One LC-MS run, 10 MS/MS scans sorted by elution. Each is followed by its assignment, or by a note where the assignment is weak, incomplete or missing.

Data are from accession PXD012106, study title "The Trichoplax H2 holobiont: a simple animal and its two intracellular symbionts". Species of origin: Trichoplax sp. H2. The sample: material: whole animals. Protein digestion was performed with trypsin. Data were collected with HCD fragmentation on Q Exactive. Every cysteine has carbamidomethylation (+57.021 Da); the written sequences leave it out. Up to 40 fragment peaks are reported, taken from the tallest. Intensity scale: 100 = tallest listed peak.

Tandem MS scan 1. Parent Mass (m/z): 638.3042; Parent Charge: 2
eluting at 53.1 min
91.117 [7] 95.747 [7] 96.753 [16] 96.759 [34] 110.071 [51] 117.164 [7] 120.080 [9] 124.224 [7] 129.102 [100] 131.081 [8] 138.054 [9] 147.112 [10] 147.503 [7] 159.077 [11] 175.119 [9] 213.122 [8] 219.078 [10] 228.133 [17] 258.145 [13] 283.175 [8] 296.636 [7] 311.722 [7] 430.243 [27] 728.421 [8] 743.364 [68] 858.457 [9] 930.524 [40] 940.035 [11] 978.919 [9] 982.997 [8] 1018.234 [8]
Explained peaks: 175.119 is y1; 430.243 is y4; 743.364 is y7; 159.077 is b2; 258.145 is b3; 131.081 is a2
Putative peptide: SAVQM[+15.9949]PSEPGTR (confidence 0.80)
Neutral mass: 1274.594 Da

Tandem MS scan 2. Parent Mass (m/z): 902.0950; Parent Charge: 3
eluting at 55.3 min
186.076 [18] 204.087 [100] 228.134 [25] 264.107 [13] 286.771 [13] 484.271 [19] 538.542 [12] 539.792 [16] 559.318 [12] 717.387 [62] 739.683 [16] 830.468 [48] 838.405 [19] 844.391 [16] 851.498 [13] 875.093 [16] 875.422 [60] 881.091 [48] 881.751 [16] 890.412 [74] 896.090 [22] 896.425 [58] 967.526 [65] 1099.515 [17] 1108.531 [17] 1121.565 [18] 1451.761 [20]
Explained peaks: no assignments
Putative peptide: no reliable match
Neutral mass: 2703.263 Da

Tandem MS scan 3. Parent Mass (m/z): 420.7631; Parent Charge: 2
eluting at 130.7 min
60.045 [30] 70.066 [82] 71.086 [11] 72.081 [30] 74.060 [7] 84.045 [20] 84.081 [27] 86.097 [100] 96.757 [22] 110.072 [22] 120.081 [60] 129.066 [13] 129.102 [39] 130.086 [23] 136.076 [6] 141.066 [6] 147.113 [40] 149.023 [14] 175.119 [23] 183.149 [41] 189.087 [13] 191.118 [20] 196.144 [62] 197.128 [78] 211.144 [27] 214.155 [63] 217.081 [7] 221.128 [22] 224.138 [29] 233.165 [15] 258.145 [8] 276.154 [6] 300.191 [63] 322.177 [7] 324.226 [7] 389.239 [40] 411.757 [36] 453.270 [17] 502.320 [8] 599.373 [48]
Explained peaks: 147.113 is y1; 276.154 is y2; 389.239 is y3; 502.320 is y4; 599.373 is y5; 300.191 is y5^2+; 129.102 is y1-H2O; 130.086 is y1-NH3; 258.145 is y2-H2O; 224.138 is b2-H2O; 322.177 is b3-NH3; 214.155 is a2; 411.757 is p-H2O^2+; 183.149 is internal LP-CO; 211.144 is internal LP; 324.226 is internal LPI; 453.270 is internal PILE; 70.066 is imm(P); 84.045 is imm(E-H2O); 84.081 is imm(K-NH3); 86.097 is imm(L/I)
Putative peptide: QLPILEK (confidence 0.95)
Monoisotopic mass: 839.5117 Da | Share of listed intensity explained: 61% | Neutral mass: 839.512 Da

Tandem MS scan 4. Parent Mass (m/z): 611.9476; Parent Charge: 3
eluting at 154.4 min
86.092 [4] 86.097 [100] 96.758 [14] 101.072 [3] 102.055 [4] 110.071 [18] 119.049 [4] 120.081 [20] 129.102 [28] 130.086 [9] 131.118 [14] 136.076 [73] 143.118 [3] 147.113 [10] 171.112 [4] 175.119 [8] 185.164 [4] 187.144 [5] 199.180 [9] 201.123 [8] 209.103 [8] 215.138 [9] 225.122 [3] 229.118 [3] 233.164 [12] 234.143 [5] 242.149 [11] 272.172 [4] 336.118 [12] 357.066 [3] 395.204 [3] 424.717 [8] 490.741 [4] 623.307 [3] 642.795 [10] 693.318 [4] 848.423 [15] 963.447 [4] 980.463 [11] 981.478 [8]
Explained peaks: 147.113 is y1; 234.143 is y2; 642.795 is y11^2+; 693.318 is y12^2+; 336.118 is b3; 129.102 is y1-H2O; 130.086 is y1-NH3; 187.144 is internal IT-CO; 201.123 is internal DI-CO; 215.138 is internal IT; 229.118 is internal DI; 86.097 is imm(L/I); 102.055 is imm(E); 120.081 is imm(F); 136.076 is imm(Y)
Putative peptide: YGDITPDDAREFGYSK (confidence 0.85)
Monoisotopic mass: 1832.8217 Da | Share of listed intensity explained: 62% | Neutral mass: 1832.821 Da

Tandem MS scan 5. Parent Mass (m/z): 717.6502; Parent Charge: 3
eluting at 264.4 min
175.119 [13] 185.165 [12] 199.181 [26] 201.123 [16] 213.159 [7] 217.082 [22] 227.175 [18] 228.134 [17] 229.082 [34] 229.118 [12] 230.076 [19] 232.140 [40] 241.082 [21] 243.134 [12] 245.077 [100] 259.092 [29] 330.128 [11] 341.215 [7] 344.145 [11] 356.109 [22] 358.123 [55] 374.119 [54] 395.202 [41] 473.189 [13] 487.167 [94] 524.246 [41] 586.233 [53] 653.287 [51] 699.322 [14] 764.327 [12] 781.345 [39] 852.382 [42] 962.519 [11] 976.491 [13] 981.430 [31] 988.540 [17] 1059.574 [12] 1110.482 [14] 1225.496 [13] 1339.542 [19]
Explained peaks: no assignments
Putative peptide: not identified
Neutral mass: 2149.929 Da

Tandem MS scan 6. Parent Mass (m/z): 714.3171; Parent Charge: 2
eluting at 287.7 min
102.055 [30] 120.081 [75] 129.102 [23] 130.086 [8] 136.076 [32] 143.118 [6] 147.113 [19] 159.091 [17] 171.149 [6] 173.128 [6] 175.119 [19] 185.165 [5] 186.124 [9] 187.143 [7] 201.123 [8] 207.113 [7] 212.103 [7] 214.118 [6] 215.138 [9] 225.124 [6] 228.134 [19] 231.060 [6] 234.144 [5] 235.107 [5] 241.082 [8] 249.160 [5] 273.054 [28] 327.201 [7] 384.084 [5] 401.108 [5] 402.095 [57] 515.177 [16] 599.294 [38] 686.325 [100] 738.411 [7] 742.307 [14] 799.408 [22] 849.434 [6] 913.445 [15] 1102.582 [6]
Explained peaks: no assignments
Putative peptide: unknown
Neutral mass: 1426.620 Da

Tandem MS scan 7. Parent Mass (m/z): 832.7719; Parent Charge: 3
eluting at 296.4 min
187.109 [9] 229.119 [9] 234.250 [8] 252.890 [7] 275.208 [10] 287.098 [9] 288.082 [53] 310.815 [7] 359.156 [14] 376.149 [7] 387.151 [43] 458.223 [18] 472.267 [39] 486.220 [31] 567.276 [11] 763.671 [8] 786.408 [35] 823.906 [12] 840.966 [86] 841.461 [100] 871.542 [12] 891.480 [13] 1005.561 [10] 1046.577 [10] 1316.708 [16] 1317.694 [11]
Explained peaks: no assignments
Putative peptide: unidentified
Neutral mass: 2495.294 Da

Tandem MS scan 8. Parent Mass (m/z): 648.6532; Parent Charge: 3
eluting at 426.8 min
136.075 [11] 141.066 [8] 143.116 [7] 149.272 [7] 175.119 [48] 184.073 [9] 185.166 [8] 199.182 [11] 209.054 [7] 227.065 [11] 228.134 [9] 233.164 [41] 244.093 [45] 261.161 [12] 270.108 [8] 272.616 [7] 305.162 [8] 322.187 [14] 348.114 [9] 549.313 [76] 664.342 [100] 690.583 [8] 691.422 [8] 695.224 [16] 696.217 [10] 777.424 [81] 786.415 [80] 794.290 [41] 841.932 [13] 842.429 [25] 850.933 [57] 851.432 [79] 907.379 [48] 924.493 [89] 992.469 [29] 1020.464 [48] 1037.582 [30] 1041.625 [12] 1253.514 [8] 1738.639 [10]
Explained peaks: no assignments
Putative peptide: no confident match
Neutral mass: 1942.938 Da

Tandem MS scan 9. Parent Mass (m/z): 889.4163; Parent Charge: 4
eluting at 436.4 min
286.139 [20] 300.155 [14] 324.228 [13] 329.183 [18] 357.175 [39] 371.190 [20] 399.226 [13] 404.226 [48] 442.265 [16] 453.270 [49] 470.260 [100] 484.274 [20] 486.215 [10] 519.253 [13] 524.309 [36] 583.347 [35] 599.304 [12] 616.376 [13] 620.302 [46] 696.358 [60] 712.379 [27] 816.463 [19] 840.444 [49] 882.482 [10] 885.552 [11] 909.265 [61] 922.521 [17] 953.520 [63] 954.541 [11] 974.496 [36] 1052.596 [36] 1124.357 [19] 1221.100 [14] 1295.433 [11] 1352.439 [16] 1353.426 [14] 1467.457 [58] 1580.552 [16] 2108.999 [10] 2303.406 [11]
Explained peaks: no assignments
Putative peptide: none found
Neutral mass: 3553.636 Da

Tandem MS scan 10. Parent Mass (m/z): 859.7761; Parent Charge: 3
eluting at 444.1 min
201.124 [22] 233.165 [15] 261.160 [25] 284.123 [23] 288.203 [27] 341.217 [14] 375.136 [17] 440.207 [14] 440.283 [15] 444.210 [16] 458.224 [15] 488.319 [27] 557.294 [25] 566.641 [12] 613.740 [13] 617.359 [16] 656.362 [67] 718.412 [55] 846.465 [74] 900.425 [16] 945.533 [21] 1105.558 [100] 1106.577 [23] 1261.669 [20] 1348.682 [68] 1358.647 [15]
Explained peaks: no assignments
Putative peptide: no peptide assigned
Neutral mass: 2576.306 Da